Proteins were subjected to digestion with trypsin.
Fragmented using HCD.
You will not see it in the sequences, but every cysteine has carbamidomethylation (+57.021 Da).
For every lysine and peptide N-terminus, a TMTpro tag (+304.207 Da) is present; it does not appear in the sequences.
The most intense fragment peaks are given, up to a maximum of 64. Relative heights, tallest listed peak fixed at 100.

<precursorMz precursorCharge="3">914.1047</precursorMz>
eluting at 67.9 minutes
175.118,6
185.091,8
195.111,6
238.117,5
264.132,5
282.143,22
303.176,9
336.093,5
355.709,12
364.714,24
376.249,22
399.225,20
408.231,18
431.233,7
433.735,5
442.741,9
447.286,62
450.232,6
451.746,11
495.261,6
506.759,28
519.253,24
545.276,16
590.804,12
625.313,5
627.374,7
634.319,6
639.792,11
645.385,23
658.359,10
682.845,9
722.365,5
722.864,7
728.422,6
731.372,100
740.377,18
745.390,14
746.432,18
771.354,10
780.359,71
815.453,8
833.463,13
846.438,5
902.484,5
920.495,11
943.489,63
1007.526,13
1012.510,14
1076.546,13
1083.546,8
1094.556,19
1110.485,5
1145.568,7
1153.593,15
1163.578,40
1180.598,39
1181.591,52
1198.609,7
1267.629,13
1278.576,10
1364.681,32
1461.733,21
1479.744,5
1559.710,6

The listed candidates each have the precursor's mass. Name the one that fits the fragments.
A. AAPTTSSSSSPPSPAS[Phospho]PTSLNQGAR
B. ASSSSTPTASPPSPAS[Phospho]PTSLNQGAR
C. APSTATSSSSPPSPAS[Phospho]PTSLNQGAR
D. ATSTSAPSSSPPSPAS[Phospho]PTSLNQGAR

(A)

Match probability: 99%
Peak labels:
175.118,y1
303.176,y3
431.233,y4
545.276,y5
658.359,y6
745.390,y7
846.438,y8
943.489,y9
1110.485,y10
1278.576,y12
639.792,y12 2+
1559.710,y15
780.359,y15 2+
376.249,b1
447.286,b2
645.385,b4
746.432,b5
833.463,b6
920.495,b7
1007.526,b8
1094.556,b9
1181.591,b10
1012.510,y10-H3PO4
506.759,y10-H3PO4 2+
1083.546,y11-H3PO4
1180.598,y12-H3PO4
590.804,y12-H3PO4 2+
1267.629,y13-H3PO4
634.319,y13-H3PO4 2+
1364.681,y14-H3PO4
682.845,y14-H3PO4 2+
1461.733,y15-H3PO4
731.372,y15-H3PO4 2+
771.354,y15-H2O 2+
627.374,b4-H2O
728.422,b5-H2O
815.453,b6-H2O
902.484,b7-H2O
1076.546,b9-H2O
1163.578,b10-H2O
1153.593,a10
185.091,int SP
195.111,int PP
264.132,int SPP-H2O
282.143,int SPP
336.093,int PAS[Phospho]
450.232,int PPSPA